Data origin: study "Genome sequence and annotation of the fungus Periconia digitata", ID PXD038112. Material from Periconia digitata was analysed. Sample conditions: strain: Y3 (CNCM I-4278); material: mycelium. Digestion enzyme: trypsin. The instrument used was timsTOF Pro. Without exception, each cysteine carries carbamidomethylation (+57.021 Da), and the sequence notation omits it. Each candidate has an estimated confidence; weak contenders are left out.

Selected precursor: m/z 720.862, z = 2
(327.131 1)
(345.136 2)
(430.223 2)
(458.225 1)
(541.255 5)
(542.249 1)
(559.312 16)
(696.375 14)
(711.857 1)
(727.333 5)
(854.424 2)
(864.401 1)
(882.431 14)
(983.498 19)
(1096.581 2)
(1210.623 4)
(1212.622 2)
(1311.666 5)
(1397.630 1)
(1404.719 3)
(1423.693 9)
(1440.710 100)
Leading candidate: (ac)-STNITWHPSLSR
Conf.: firm
PTMs: acetylation on the N-terminus | Calculated mass: 1439.7157 Da | Matched intensity: 86% | Bonds covered: 6 of 11 | From protein: Adenylyl-sulfate kinase (PDIGIT_LOCUS545, A0A9W4U296) | Position in protein: 2-13
Peak identities:
b3-H2O	327.131
b3	345.136
a4	430.223
b4	458.225
b5-H2O	541.255
b5-NH3	542.249
y5	559.312
y6	696.375
precursor-H2O²⁺	711.857
b6-H2O	727.333
b7-H2O	864.401
y8	983.498
y9	1096.581
y10	1210.623
y11	1311.666
precursor	1440.710